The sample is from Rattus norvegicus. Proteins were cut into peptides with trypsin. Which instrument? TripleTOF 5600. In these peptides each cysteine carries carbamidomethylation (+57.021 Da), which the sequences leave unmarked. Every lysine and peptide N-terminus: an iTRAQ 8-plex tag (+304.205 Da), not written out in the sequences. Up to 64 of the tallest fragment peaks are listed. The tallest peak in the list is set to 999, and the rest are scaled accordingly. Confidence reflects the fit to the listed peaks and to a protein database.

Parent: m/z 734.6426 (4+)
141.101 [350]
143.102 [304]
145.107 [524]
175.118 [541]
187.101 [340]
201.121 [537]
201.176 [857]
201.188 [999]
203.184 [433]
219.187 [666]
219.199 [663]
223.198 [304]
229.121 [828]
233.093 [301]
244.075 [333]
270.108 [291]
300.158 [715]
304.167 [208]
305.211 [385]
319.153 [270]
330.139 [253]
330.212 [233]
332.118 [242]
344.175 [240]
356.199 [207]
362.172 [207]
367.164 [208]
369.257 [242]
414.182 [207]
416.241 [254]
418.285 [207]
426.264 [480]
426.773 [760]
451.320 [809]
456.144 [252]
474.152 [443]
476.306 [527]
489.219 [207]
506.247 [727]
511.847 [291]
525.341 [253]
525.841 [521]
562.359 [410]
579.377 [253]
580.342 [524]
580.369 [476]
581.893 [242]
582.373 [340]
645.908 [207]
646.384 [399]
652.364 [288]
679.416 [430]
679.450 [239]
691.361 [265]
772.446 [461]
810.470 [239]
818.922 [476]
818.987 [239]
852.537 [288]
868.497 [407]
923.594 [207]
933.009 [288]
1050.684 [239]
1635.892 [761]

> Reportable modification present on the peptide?
No, none.

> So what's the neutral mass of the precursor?
2934.541 Da, obtained as 4 × (m/z − 1.00728).

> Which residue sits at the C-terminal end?
Lysine [K].

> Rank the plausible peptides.
KDVVIQDDDVECTMVEK
Chance of being right: 0.99

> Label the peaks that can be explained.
{"cleaved tag": 305.211, "b1^2+": 369.257, "b2^2+": 426.773, "y1": 451.320, "b3^2+": 476.306, "b4^2+": 525.841, "y2-H2O": 562.359, "y2": 580.369, "b5^2+": 582.373, "y3": 679.416, "y4": 810.470, "b2": 852.537, "b10^2+": 868.497, "b11^2+": 933.009, "b4": 1050.684}

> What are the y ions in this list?
y1, y2, y3 and y4.